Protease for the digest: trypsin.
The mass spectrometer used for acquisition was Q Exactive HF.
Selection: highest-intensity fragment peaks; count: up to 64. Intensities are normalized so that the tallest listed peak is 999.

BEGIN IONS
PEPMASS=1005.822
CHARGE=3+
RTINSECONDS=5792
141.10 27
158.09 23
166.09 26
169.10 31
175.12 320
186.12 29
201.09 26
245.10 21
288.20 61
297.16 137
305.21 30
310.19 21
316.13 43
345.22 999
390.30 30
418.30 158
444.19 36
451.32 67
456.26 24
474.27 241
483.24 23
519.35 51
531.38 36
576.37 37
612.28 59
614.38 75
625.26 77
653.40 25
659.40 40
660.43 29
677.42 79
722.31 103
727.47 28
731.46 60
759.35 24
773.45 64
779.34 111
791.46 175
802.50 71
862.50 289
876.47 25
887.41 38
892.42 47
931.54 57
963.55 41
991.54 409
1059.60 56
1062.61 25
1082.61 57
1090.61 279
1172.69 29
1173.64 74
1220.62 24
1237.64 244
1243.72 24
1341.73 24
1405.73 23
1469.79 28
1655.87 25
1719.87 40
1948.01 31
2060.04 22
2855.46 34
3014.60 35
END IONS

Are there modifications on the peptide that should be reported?
Reportable modification: yes; a TMTpro tag on the N-terminus, oxidation on M9 and trioxidation on C20.

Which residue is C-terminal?
Arginine, R.

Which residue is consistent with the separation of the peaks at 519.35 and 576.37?
That is a gap of 57.02, so it matches glycine (G) (residue mass 57.02).

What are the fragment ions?
y(3) = 345.22; b(7) = 991.54; y(1) = 175.12; b(6) = 862.50; b(8) = 1090.61; b(9) = 1237.64; y(4) = 474.27; b(5) = 791.46; b(1) = 418.30; int. PAQ = 297.16; y(7) = 779.34; y(6) = 722.31; b(4) = 677.42; y(5) = 625.26; b(9)-CH4SO = 1173.64; b(5)-H2O = 773.45; y(2) = 288.20; int. PAQWE = 612.28; b(2) = 519.35; y(8) = 892.42; int. WE = 316.13; a(7) = 963.55; b(13) = 1719.87; b(4)-H2O = 659.40; b(3) = 576.37; int. QWE = 444.19; int. PA = 169.10; a(1) = 390.30; whole tag = 305.21; b(12)-CH4SO = 1469.79; int. PA-CO = 141.10; int. AE = 201.09; b(13)-CH4SO = 1655.87; a(8) = 1062.61; b(11)-CH4SO = 1341.73; y(4)-H2O = 456.26; b(9)-NH3 = 1220.62; y(1)-NH3 = 158.09; int. PAQW = 483.24; b(11) = 1405.73; b(16)-CH4SO = 2060.04; int. M(ox)P = 245.10

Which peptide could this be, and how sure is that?
(tmtpro)-ITGTNAEVM(ox)PAQWEFQIGPC(triox)EGIR
P(correct): 0.90
Next best: -